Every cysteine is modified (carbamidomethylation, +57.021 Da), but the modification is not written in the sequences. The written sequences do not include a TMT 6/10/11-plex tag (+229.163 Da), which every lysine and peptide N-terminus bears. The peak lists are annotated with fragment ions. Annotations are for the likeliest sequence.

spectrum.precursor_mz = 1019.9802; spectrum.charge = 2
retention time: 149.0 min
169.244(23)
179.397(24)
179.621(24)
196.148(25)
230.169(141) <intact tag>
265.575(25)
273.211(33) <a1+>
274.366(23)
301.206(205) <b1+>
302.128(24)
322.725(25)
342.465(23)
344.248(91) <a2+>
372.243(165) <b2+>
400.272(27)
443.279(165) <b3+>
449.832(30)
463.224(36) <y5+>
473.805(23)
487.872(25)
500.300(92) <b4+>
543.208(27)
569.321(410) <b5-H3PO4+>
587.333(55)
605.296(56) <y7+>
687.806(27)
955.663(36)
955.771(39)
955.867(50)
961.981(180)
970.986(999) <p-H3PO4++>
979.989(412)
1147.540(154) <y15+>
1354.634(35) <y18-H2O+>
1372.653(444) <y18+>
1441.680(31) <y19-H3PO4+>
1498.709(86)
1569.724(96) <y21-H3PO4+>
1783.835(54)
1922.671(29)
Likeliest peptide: AAAGS[+79.9663]PGASGGGAGGVAAGSSGR, probability 90%
PTMs: phosphorylation on S5; Theoretical neutral mass: 2037.9432 Da; Matched intensity: 71%; Backbone bonds with an ion: 8 of 22; Protein match: AAA+ ATPase domain-containing protein (CHLRE_06g265950v5, A0A2K3DN16); Residues: 5294-5316; Species: Chlamydomonas reinhardtii; Order not fixed by the main ion series: P6-A8, S9-V16, G19-R23

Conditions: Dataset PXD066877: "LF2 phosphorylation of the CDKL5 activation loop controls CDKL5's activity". Organism(s): Chlamydomonas reinhardtii. Experimental condition: method: TMT 6-plex, Q Exactive Plus. Proteins were subjected to digestion with trypsin. Ion dissociation was performed by HCD.